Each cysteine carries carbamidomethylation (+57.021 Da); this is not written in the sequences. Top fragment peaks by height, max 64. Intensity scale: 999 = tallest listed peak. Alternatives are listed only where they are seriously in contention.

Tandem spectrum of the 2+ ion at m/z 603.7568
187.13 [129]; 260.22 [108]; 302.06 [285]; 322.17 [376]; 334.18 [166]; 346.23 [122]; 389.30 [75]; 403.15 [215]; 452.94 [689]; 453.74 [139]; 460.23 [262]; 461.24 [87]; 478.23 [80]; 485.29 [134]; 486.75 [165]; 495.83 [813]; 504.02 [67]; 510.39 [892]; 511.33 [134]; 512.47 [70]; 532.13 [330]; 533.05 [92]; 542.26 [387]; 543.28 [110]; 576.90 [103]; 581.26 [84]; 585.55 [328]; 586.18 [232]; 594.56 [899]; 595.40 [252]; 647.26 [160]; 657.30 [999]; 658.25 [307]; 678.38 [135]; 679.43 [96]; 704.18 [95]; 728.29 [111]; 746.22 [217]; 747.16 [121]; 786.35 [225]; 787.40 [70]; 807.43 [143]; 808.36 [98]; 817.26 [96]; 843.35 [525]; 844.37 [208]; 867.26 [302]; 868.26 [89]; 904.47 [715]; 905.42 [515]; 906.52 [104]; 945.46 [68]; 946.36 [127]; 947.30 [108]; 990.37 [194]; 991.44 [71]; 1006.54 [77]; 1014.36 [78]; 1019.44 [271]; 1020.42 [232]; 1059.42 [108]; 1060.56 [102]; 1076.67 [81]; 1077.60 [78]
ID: ESFGEDGYFR (confident)
Calculated mass: 1205.4989 Da
Mass error: +0.1 ppm
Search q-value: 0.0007
Protein match: Malonate--CoA ligase (KP509_31G052400, A0A8T2R074)
Position in protein: 428-437
Precursor neutral mass: 1205.499 Da
Peak labels:
322.17	y2
403.15	b4-H2O
485.29	y3
495.83	y8 2+
532.13	b5-H2O
533.05	b5-H2O isotope
542.26	y4
543.28	y4 isotope
594.56	precursor-H2O 2+
647.26	b6-H2O
657.30	y5
658.25	y5 isotope
704.18	b7-H2O
786.35	y6
787.40	y6 isotope
843.35	y7
844.37	y7 isotope
867.26	b8-H2O
868.26	b8-H2O isotope
990.37	y8
991.44	y8 isotope
1014.36	b9-H2O
1059.42	y9-H2O

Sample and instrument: In terms of species, the sample is from Ceratopteris richardii. The sample: run type: fraction series; material: frond extract; extract: native extract, size exclusion chromatography. The digestion used trypsin. Instrument used: Orbitrap Fusion. Fragment m/z values are accurate only to about 0.5.